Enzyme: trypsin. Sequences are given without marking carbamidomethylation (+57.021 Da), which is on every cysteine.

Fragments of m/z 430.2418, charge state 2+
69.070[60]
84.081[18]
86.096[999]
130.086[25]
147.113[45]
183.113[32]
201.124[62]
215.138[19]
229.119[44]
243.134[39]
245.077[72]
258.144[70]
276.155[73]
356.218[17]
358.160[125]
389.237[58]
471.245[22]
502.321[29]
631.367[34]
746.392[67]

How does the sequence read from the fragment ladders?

Precursor (2+) at m/z 430.2418: neutral mass 858.469 Da.

Series: y; read from: C-terminus; start: water plus a proton (19.018):
y1 147.113: +128.095 = K
y2 276.155: +129.042 = E
y3 389.237: +113.082 = L/I
y4 502.321: +113.084 = L/I
y5 631.367: +129.046 = E
y6 746.392: +115.025 = D
Difference between MH+ and the last y ion: 113.08 = L/I

The b series is read from the N-terminus and starts from a proton (1.007):
b2 229.119: +228.112 = maybe D + L/I, or E + V, or M + P; order not shown
b3 358.160: +129.041 = E
b4 471.245: +113.085 = L/I
The last b ion falls 370.22 short of MH+ minus water, which corresponds to a gap that this step does not resolve

Match: IDELIEK, calculated mass 858.470 Da. The steps do not tell L from I, so the letters chosen there are not shown by the ladders.

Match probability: 99%
Assigned peaks:
mz,ion
84.081,immonium K-NH3
86.096,immonium L/I
130.086,y1-NH3
147.113,y1
201.124,a2
215.138,internal EL-CO
229.119,b2
243.134,internal EL
245.077,internal DE
258.144,y2-H2O
276.155,y2
356.218,internal ELI
358.160,b3
389.237,y3
471.245,b4
502.321,y4
631.367,y5
746.392,y6